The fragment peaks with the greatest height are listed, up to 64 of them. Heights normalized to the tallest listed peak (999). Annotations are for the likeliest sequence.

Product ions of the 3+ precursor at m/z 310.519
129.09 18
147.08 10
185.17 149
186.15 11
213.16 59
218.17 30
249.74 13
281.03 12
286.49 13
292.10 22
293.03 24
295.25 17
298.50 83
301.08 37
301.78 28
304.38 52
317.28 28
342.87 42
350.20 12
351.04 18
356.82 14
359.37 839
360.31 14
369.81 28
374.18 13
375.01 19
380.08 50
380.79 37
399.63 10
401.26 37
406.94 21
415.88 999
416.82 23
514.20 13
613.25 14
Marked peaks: y7(2+) (415.88); y6(2+) (359.37); a2 or b3(2+) (185.17); b5-H2O(2+) (298.50); b2 (213.16); y2 (218.17); y3 (317.28)
Shortlist: {"VIREDVAK": 0.99}
Theoretical neutral mass: 928.5342 Da | Share of listed intensity explained: 78% | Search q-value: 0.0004 | Measured neutral mass: 928.535 Da

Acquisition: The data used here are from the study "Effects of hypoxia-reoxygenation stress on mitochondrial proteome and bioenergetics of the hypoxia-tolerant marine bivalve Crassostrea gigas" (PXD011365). The analysed material came from Magallana gigas. Conditions of this sample: material: gill mitochondria; extract: phosphoprotein-enriched mitochondrial proteins. Protease used: trypsin. Dissociation method: CID. Low-resolution MS/MS; allow 0.5 m/z on fragment masses.